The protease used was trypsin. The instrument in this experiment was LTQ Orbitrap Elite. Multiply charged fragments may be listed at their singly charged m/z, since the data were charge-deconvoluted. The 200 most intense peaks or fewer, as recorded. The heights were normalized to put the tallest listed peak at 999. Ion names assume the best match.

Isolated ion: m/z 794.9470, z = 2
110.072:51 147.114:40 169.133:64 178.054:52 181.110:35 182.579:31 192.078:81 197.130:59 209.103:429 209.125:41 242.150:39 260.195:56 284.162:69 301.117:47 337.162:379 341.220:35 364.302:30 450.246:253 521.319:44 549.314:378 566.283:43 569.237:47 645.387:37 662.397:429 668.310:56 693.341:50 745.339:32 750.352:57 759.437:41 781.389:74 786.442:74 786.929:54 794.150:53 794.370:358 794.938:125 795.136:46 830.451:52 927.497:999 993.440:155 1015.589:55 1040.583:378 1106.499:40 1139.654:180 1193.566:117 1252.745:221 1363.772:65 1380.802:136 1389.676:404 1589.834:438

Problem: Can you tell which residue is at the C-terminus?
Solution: K, lysine.

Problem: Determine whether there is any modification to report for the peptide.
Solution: Yes. Modification list: carbamidomethylation on C9.

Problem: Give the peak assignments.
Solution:
y1 +K: 147.114
y2 +I: 260.195
y7: 830.451
y8 +P: 927.497
y9 +L: 1040.583
y10 +V: 1139.654
y11 +L: 1252.745
y12 +Q: 1380.802
b2 +AH: 209.103
b3 +Q: 337.162
b4 +L: 450.246
b5 +V: 549.314
b6 +L: 662.397
b10^2+: 566.283
y12-NH3: 1363.772
a2: 181.110
a5: 521.319
precursor-NH3^2+: 786.442
int QL: 242.150
int QLV: 341.220
int PPC(+57.02)DV: 569.237
int PPC(+57.02)DVV: 668.310
Imm-H: 110.072

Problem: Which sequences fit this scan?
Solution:
1) AHQLVLPPC(+57.02)DVVIK [near certain, 99%]

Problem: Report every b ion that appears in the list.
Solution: b2, b3, b4, b5, b6 and b10.

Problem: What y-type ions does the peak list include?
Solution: y1, y2, y7, y8, y9, y10, y11 and y12.

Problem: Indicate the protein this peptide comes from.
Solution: Constitutive coactivator of PPAR-gamma-like protein 1 (FAM120A, Q9NZB2), residues 271 to 284 (other genes whose proteins hold it: 1).

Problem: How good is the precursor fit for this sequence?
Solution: Theoretical m/z = 794.9476, thus error = -0.8 ppm.